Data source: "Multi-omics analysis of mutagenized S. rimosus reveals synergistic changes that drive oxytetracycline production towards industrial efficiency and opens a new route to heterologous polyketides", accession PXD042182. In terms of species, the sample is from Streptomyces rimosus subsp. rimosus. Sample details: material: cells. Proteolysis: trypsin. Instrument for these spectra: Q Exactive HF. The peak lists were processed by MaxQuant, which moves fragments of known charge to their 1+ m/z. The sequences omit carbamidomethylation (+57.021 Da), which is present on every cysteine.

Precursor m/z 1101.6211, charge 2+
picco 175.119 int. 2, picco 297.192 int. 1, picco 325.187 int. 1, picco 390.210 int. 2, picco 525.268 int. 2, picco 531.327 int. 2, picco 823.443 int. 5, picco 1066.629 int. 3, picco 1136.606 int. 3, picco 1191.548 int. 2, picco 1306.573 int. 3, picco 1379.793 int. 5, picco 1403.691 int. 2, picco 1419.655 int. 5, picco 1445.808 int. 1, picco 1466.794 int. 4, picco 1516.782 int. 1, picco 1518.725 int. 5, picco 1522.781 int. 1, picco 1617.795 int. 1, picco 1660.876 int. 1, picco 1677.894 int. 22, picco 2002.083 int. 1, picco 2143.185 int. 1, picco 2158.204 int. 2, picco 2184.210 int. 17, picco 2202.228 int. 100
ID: RPLNNLDLAEPVLPEGVTVR, 0.90
Mods: none
Precursor error: +4.9 ppm
Explained intensity: 62%
Cleavages seen: 5 of 19
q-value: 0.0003
Protein: Mycothiol acetyltransferase (mshD2, A0ABY3Z5N6)
Position in protein: 156-175
Measured neutral mass: 2201.228 Da
Annotation:
- y1, 175.119
- y5, 531.327
- b7, 823.443
- y10, 1066.629
- b10, 1136.606
- y13, 1379.793
- b13, 1445.808
- precursor, 2202.228